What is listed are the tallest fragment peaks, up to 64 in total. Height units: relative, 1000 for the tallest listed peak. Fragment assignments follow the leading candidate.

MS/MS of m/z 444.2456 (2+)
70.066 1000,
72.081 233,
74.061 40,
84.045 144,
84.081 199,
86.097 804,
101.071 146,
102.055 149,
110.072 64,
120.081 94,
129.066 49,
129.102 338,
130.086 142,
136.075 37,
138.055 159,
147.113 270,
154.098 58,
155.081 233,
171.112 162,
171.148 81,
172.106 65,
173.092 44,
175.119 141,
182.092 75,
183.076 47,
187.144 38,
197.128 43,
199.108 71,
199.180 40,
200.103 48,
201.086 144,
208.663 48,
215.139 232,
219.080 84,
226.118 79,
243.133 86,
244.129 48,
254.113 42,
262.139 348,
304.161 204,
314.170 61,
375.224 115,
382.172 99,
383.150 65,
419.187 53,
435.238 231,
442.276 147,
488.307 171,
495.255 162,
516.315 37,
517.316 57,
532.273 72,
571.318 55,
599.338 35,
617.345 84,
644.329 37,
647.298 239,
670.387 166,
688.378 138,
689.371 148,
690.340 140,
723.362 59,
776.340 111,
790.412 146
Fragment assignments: 147.113 is y1 +K; 262.139 is y2 +D; 375.224 is y3 +I; 488.307 is y4 +L; 617.345 is y5 +E; 688.378 is y6 +A; 200.103 is b2 +QA; 129.102 is y1-H2O; 130.086 is y1-NH3; 244.129 is y2-H2O; 599.338 is y5-H2O; 670.387 is y6-H2O; 182.092 is b2-H2O; 183.076 is b2-NH3; 254.113 is b3-NH3; 382.172 is b4-H2O; 383.150 is b4-NH3; 495.255 is b5-H2O; 723.362 is b7-H2O; 101.071 is a1; 172.106 is a2; 435.238 is precursor-H2O 2+; 314.170 is internal AEL; 84.045 is imm. E-H2O; 84.081 is imm. K-NH3; 86.097 is imm. L/I; 102.055 is imm. E
First choice: QAAELIDK (confidence 99%)
Formula: C38H66N10O14 | Calculated monoisotopic mass: 886.4760 Da | Matched intensity: 47% | From protein: Large ribosomal subunit protein uL1 (rplA, A0A9R0NR46) | Protein's organism: Amycolatopsis mediterranei | Neutral mass: 886.477 Da | Order not shown by the fragments: Q1-A2
Further peaks fit a co-eluting peptide: LEDLDER [z=2] - 175.119 is y1; 243.133 is b2; 304.161 is y2; 419.187 is y3; 532.273 is y4; 647.298 is y5; 776.340 is y6

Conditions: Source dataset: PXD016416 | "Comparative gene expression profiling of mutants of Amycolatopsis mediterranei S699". Taxon: Amycolatopsis mediterranei S699. Proteins were cut into peptides with trypsin. The spectra were recorded on Q Exactive.